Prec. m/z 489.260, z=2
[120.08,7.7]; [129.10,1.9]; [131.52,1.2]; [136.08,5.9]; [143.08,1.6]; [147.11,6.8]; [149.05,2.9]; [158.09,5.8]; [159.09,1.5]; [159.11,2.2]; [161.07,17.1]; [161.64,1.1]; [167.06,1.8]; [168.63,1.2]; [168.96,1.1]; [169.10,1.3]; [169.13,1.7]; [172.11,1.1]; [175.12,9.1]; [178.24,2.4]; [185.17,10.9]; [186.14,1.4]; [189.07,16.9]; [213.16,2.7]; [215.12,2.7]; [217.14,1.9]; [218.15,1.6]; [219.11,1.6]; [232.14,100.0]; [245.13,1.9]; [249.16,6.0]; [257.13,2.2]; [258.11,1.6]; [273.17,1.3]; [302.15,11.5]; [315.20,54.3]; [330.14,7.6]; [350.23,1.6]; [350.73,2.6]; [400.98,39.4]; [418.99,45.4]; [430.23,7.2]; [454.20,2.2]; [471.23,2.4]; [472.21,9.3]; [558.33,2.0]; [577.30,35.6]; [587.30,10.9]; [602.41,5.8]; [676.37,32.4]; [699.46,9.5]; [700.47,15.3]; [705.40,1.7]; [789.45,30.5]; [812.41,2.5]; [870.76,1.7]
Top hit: GMLVFDPAK (0.99)
PTMs: none; Formula: C45H72N10O12S; Theoretical neutral mass: 976.5052 Da; Matched intensity: 40%; Bonds covered: 7 of 8
Assignments: 120.08 -> immonium F, 129.10 -> y1-H2O, 147.11 -> y1, 161.07 -> a2, 189.07 -> b2, 218.15 -> y2, 302.15 -> b3, 315.20 -> y3, 430.23 -> y4, 577.30 -> y5, 676.37 -> y6, 789.45 -> y7

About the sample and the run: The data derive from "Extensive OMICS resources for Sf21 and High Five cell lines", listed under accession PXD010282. Organisms in this study: Spodoptera frugiperda and Trichoplusia ni. Sample details: strain: High Five; material: cells; extract: tryptic peptides, high pH reversed-phase prefractionated; method: MaxQuant Andromeda peak list, HCD FTMS. Digestion was done with trypsin. The peak lists were processed by MaxQuant, which moves fragments of known charge to their 1+ m/z.